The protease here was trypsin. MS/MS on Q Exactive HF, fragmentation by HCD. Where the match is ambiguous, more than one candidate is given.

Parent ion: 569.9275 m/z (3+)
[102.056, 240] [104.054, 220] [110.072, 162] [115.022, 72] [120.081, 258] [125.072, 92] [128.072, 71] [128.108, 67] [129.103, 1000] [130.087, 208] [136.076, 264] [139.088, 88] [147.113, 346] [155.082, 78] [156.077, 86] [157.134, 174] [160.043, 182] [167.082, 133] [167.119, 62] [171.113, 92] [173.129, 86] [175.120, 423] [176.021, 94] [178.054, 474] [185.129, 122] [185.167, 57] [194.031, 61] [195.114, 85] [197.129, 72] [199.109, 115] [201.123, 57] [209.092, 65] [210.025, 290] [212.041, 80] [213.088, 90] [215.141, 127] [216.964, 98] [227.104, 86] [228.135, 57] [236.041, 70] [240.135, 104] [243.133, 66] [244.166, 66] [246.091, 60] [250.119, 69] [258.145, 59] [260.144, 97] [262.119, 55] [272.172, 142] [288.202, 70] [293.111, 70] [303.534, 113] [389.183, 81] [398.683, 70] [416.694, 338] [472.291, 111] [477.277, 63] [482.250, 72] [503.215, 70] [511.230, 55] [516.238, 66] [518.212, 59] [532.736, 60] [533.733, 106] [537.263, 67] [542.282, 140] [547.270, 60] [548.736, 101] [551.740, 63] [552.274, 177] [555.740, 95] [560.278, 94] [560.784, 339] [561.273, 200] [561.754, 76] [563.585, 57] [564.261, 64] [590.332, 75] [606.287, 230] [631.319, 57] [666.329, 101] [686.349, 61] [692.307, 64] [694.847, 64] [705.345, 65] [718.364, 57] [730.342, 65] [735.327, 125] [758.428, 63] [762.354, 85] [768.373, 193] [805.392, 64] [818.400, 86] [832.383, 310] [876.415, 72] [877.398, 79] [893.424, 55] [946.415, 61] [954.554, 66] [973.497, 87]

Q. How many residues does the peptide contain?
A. 13 residues.

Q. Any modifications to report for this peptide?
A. Yep: oxidation on M11.

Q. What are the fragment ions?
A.
102.056  immonium E
104.054  immonium M
110.072  immonium H
120.081  immonium F
175.120  y1
260.144  b2
389.183  b3
416.694  y6^2
542.282  y4-CH4SO
564.261  p-NH3^3
606.287  y4
631.319  b5
735.327  y5
762.354  b6
832.383  y6
946.415  y7

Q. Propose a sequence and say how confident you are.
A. MKELEMNPEFM[Oxidation]HR - 99%